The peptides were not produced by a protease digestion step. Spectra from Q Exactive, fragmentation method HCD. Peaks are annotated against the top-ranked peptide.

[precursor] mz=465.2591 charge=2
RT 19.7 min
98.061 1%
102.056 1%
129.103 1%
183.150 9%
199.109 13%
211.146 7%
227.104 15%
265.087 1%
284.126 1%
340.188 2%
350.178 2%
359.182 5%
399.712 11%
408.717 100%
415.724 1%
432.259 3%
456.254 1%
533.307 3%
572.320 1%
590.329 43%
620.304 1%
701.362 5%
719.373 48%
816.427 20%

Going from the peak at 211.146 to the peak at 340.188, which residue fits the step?
A difference of 129.042 is observed; it matches glutamate (E), residue mass 129.043.

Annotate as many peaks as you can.
432.259: y4; 533.307: y5 +T; 590.329: y6 +G; 719.373: y7 +E; 816.427: y8 +P; 408.717: y8++; 211.146: b2 +LP; 340.188: b3 +E; 572.320: y6-H2O; 701.362: y7-H2O; 399.712: y8-H2O++; 183.150: a2; 456.254: parent-H2O++; 199.109: int(PE-CO); 227.104: int(PE); 284.126: int(PEG); 102.056: imm E

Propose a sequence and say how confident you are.
1. LPEGTGRTV (99%)